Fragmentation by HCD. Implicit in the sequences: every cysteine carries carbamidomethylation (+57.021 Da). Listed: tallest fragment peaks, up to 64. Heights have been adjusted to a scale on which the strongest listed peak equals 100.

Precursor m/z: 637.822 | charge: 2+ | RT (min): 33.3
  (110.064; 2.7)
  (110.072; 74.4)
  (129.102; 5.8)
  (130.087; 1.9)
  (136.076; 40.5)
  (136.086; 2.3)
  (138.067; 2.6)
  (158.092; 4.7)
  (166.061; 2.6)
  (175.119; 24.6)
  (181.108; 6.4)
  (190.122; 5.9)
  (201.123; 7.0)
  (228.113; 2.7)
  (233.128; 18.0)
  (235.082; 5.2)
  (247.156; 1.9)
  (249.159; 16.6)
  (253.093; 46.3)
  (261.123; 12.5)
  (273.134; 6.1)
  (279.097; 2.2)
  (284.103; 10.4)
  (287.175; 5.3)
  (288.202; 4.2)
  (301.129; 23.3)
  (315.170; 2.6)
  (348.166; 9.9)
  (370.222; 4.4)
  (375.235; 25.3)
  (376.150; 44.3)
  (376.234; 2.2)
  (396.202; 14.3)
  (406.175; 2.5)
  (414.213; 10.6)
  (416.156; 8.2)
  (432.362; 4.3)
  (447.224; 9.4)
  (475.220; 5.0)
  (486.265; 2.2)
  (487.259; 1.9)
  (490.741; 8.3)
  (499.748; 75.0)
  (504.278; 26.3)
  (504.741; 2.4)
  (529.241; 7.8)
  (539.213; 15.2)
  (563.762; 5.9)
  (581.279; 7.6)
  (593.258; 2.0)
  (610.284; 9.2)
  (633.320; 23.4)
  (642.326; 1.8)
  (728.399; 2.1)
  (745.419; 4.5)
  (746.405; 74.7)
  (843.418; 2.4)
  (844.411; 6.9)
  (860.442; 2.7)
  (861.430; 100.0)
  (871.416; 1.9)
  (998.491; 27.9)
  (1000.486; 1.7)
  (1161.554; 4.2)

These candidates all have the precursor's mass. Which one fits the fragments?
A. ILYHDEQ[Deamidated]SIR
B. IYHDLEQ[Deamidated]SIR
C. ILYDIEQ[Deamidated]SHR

B: IYHDLEQ[Deamidated]SIR. Count of matched b and y ions: 8 for A, 14 for B and 3 for C.

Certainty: almost certain
Peak identities: 175.119 (y1); 288.202 (y2); 375.235 (y3); 504.278 (y4); 633.320 (y5); 746.405 (y6); 861.430 (y7); 998.491 (y8); 499.748 (y8++); 1161.554 (y9); 581.279 (y9++); 414.213 (b3); 529.241 (b4); 642.326 (b5); 158.092 (y1-NH3); 486.265 (y4-H2O); 728.399 (y6-H2O); 843.418 (y7-H2O); 844.411 (y7-NH3); 490.741 (y8-H2O++); 396.202 (b3-H2O); 249.159 (a2); 201.123 (internal SI); 253.093 (internal HD); 273.134 (internal YH-CO); 301.129 (internal YH); 416.156 (internal YHD); 110.072 (H immonium); 136.076 (Y immonium)